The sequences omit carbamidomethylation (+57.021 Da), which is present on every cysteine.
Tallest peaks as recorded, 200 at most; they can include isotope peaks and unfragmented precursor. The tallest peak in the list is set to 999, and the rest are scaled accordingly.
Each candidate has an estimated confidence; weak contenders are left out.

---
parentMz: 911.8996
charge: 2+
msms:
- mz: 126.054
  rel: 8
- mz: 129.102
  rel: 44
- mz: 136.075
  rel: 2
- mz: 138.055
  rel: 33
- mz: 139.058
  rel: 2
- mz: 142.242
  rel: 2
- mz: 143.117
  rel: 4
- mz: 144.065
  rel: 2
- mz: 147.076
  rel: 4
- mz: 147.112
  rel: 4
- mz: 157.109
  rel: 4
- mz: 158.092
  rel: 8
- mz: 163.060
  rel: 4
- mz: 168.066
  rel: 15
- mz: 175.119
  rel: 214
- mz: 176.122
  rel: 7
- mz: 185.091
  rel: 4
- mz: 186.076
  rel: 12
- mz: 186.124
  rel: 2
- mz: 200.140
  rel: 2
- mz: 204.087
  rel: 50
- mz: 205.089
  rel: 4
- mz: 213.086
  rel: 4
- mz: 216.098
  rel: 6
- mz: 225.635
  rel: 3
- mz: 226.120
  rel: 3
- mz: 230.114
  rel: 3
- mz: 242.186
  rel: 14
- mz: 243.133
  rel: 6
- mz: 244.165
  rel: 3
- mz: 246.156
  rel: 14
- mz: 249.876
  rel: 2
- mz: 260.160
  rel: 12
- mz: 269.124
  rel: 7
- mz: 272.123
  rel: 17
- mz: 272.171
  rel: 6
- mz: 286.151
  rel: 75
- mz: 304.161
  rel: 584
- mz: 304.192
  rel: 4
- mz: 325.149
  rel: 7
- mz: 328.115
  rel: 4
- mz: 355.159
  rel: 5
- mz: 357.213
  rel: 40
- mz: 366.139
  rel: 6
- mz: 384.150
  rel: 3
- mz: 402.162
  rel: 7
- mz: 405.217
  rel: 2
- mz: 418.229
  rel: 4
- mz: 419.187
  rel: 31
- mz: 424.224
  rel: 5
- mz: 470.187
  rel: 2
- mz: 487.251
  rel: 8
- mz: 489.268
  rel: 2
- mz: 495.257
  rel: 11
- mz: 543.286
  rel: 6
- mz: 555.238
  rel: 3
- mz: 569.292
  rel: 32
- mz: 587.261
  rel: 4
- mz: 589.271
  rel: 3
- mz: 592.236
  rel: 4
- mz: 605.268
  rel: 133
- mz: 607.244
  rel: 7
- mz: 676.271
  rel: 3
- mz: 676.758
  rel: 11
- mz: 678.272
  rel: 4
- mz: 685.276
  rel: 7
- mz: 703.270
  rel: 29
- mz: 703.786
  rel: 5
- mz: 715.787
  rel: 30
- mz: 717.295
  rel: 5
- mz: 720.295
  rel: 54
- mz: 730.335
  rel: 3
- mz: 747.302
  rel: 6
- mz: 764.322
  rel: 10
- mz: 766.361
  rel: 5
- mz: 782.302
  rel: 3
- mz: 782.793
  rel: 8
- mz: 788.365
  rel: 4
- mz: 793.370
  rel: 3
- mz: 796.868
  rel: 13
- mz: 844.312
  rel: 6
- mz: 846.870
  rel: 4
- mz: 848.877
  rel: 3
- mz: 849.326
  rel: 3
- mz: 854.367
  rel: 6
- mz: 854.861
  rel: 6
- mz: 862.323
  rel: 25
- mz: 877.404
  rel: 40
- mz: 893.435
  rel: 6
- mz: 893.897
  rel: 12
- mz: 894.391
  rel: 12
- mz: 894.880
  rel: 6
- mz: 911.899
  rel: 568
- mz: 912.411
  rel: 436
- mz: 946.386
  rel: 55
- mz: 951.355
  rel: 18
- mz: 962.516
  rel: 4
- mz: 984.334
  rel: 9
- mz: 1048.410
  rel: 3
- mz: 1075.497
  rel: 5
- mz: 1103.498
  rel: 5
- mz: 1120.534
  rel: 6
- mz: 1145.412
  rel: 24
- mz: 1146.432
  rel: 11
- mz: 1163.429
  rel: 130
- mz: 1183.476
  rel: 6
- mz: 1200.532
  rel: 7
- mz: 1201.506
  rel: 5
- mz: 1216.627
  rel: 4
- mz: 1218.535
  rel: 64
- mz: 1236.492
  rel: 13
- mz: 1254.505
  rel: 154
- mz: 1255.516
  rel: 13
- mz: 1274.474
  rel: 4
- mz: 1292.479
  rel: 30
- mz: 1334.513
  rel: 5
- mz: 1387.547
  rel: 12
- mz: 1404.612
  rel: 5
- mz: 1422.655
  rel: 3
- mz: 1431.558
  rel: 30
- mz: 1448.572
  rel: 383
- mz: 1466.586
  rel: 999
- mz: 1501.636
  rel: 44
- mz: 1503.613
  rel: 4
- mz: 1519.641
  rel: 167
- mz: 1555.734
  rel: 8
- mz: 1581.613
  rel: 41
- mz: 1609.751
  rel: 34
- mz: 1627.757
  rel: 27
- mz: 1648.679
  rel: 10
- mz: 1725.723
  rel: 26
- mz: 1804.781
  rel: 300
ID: unassigned
Neutral mass: 1821.785 Da

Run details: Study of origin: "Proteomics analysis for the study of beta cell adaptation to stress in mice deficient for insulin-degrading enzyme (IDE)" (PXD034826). Organism(s): Mus musculus. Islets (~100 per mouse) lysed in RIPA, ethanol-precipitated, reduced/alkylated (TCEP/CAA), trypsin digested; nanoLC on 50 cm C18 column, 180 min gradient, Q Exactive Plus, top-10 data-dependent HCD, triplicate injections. The sample: strain: NOD; material: pancreatic islets. Digestion protease: trypsin. Note that fragments of known charge are reported as if singly charged.